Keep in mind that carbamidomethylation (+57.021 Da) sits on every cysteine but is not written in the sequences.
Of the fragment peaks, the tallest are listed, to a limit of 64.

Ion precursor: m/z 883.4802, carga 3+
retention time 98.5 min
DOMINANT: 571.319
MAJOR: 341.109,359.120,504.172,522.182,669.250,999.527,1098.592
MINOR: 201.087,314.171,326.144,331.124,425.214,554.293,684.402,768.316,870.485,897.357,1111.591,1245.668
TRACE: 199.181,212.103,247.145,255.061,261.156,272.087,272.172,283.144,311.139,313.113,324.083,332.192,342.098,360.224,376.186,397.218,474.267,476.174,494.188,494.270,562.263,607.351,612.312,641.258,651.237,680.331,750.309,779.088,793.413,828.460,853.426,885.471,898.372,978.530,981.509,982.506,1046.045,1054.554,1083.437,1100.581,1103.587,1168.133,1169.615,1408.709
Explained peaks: 201.087: b2, 314.171: b3, 1111.591: y19^2, 1168.133: y20^2, 607.351: y10^2, 261.156: y2, 828.460: y14^2, 332.192: y3, 1046.045: b18^2, 779.088: y20^3
Candidate peptides: {"AEIINH(ox)LADLLTDQREEILLANK": "very weak, 35%", "none of these": "moderate, 65%"}

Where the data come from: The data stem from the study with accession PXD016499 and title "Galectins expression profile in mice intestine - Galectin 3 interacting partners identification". Origin (species): Mus musculus. The sample: strain: C57BL/6; material: jejunum enterocytes. Proteins were digested with trypsin. The peptide ions were fragmented by HCD.